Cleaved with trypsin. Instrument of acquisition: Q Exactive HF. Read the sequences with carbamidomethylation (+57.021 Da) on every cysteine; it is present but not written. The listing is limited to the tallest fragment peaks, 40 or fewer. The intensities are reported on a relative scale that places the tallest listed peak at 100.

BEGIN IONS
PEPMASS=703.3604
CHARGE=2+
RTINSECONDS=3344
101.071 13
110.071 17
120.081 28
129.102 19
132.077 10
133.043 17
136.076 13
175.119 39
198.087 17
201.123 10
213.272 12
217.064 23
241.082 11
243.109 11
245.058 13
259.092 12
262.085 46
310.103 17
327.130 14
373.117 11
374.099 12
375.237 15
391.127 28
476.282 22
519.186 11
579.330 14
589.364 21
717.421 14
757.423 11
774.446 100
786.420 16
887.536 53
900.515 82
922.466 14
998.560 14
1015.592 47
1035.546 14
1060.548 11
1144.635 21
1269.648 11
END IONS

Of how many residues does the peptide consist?
12 residues.

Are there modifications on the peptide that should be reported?
Yes. Modification(s): oxidation on M1.

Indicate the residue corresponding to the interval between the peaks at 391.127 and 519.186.
The interval measures 128.059 and matches glutamine (Q), residue mass 128.059.

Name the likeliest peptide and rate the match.
M[Oxidation]NEQLGQLTSLR
Est. probability: 99%

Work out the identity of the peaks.
101.071 [imm. Q], 175.119 [y1], 198.087 [b2-CH4SO], 201.123 [internal SL], 245.058 [b2-NH3], 262.085 [b2], 327.130 [b3-CH4SO], 373.117 [b3-H2O], 374.099 [b3-NH3], 375.237 [y3], 391.127 [b3], 476.282 [y4], 519.186 [b4], 589.364 [y5], 717.421 [y6], 757.423 [y7-NH3], 774.446 [y7], 887.536 [y8], 998.560 [y9-NH3], 1015.592 [y9], 1144.635 [y10]

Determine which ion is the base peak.
m/z 774.446: y7, the last 7 residues (GQLTSLR), charge 1+.

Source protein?
C-type lectin domain-containing protein (DPMN_142366, A0A9D4GEB7), residues 70 to 81; the same sequence is also encoded elsewhere (other genes: 9).

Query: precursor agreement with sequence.
The m/z calculates to 703.3588, so the error is +2.2 ppm.

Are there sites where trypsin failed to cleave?
Zero.